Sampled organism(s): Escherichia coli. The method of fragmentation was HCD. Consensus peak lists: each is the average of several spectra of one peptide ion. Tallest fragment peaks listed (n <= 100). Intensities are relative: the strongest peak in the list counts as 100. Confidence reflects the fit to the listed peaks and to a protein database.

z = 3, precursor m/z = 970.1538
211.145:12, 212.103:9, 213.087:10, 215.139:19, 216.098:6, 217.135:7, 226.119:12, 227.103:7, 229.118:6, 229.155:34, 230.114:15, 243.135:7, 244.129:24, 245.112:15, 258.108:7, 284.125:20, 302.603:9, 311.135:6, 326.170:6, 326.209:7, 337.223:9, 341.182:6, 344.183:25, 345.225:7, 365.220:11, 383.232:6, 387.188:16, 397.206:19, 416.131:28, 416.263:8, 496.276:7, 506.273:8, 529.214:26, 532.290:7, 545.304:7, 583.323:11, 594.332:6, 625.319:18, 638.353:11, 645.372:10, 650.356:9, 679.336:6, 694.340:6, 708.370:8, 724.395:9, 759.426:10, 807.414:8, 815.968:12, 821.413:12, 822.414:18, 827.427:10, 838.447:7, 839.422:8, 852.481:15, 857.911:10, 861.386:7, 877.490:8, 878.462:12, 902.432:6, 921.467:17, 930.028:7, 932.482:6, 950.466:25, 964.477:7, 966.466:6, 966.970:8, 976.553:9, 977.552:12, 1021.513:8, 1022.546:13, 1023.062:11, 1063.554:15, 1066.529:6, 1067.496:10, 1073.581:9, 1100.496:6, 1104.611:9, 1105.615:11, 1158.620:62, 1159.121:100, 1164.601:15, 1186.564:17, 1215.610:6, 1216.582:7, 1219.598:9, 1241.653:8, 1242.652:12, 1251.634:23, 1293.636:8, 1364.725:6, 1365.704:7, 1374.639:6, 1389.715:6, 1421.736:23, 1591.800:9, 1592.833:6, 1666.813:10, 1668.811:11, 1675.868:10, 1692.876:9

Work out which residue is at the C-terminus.
It is arginine (R).

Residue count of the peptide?
The peptide is 28 residues long.

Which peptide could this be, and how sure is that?
1. QSGMTAGDLQQVTGIGLSTLQNYEAGLR (prob. 99%)

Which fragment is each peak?
212.103,int TAG-H2O
216.098,b2+
230.114,int TAG
258.108,int EAG
345.225,y3+
416.263,y4+
532.290,y9++
545.304,y5+
708.370,y6+
822.414,y7+
838.447,y16-NH3++
861.386,b9+
950.466,y8+
964.477,p-NH3+++
1063.554,y9+
1164.601,y10+
1216.582,b12+
1251.634,y11+
1364.725,y12+
1374.639,b14+
1421.736,y13+
1675.868,y16-NH3+
1692.876,y16+

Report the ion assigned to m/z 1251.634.
The peak at m/z 1251.634 belongs to y11+, i.e. the last 11 residues (STLQNYEAGLR), charge 1+.

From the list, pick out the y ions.
y3, y4, y5, y6, y7, y8, y9, y10, y11, y12, y13 and y16.

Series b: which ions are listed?
b2, b9, b12 and b14.